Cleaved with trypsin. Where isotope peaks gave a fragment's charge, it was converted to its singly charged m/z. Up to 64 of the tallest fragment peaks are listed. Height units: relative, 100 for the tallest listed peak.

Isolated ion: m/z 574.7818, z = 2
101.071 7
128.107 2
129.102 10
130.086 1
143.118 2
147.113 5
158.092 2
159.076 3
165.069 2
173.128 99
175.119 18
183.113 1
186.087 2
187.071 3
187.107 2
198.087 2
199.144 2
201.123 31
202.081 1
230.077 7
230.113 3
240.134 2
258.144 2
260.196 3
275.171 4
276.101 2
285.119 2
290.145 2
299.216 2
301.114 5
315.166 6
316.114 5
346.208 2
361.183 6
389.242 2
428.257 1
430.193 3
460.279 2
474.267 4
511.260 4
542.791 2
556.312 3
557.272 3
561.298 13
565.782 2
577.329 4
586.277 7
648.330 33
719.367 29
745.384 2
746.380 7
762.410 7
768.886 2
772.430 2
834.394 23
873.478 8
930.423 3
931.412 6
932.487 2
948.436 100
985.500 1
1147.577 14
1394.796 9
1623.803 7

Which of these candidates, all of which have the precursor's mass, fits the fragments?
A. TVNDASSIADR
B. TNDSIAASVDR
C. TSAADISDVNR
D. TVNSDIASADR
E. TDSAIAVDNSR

A, peptide TVNDASSIADR. b and y ions with a match: 12 for A, 2 for B, 1 for C, 7 for D and 2 for E.

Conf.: 0.99
Matched peaks: 158.092: y1-NH3, 159.076: int. AS, 173.128: a2, 175.119: y1, 183.113: b2-H2O, 187.071: int. DA, 201.123: b2, 202.081: int. ND-CO, 230.077: int. ND, 290.145: y2, 301.114: int. NDA, 315.166: b3, 361.183: y3, 430.193: b4, 474.267: y4, 561.298: y5, 648.330: y6, 719.367: y7, 834.394: y8, 930.423: y9-H2O, 931.412: y9-NH3, 948.436: y9